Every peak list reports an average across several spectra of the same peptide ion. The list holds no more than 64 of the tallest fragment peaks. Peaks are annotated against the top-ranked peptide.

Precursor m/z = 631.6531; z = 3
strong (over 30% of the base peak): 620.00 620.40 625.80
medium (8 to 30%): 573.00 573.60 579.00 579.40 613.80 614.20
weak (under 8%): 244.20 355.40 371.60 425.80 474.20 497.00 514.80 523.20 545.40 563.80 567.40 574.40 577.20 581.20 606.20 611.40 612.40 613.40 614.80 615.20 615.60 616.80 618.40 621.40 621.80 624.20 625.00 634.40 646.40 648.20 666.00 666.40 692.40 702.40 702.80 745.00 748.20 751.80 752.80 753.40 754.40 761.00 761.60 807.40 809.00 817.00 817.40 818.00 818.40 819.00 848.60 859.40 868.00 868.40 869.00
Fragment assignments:
244.20,y2+ +PK
545.40,y5+ +ATE
646.40,y6+ +T
848.60,y8+ +TT
579.40,y16+++
618.40,b6+
625.80,parent-H2O+++
Candidate: SATETKPTTQTTTATEPK
Est. probability: 0.99
Theoretical neutral mass: 1891.9375 Da; Backbone bonds with an ion: 6 of 17; Order taken from the database: S1-A2, T3-K6, P7-Q10, A14-E16, P17-K18

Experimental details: The sample analysed here came from Danio rerio. Fragment ions were generated by CID. Fragment masses are of low resolution, good to about 0.5 m/z.